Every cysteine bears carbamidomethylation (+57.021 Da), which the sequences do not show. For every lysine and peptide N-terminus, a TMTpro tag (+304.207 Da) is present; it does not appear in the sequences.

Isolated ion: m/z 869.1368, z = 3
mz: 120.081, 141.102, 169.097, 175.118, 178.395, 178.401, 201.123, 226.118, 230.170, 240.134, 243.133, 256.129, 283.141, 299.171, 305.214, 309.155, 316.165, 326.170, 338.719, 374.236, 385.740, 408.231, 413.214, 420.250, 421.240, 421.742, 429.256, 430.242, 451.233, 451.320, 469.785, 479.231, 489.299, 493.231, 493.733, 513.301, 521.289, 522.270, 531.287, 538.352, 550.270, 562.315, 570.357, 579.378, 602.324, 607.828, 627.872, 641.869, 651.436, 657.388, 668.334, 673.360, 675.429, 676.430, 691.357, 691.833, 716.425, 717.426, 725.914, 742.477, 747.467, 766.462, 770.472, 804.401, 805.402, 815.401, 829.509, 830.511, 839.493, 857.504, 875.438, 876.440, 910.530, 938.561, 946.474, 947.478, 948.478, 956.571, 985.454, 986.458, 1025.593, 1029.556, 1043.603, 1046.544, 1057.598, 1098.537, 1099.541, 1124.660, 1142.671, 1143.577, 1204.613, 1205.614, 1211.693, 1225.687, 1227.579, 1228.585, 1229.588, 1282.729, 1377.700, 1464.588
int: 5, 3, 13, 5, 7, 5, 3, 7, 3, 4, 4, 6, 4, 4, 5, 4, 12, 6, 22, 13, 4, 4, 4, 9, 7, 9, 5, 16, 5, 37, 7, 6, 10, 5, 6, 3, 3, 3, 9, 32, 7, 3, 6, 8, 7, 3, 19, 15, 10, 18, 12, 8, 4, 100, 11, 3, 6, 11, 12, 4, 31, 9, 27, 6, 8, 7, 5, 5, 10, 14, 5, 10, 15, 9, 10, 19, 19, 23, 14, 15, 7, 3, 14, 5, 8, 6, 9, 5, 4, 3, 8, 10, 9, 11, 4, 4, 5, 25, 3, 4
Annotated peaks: 451.320 is y1, 579.378 is y2, 676.430 is y3, 338.719 is y3++, 747.467 is y4, 374.236 is y4++, 910.530 is y5, 1057.598 is y6, 1225.687 is y8, 489.299 is b2, 657.388 is b4, 770.472 is b5, 857.504 is b6, 956.571 is b7, 1043.603 is b8, 1142.671 is b9, 839.493 is b6-H2O, 938.561 is b7-H2O, 1025.593 is b8-H2O, 1124.660 is b9-H2O, 1211.693 is b10-H3PO4, 1282.729 is b11-H3PO4, 742.477 is a5, 829.509 is a6, 141.102 is int(PA-CO), 169.097 is int(PA), 201.123 is int(IS), 226.118 is int(PQ), 240.134 is int(APA), 256.129 is int(SPA), 316.165 is int(PAF), 479.231 is int(PAFY), 120.081 is imm. F, 305.214 is whole tag
Proposed sequence: PSPAISVSVS[+79.9663]APAFYAPQK 95%
Modifications: phosphorylation on S10
Molecular formula: C105[13C]14H188N23[15N]4O35P
Error: +1.4 ppm
Backbone bonds with an ion: 14 of 18
Protein: Zyxin (ZYX, Q15942)
Location: 6-24
Observed mass: 2604.389 Da
Order taken from the database: P1-S2, P3-A4, S10-A11, P12-A13

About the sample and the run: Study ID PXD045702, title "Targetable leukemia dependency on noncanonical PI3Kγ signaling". This sample is of Homo sapiens origin. Recorded for this sample: extract: phosphopeptide enrichment (Fe-NTA). Peptides were generated by digestion with trypsin. Fragment spectra were generated by HCD and measured on Orbitrap Fusion Lumos.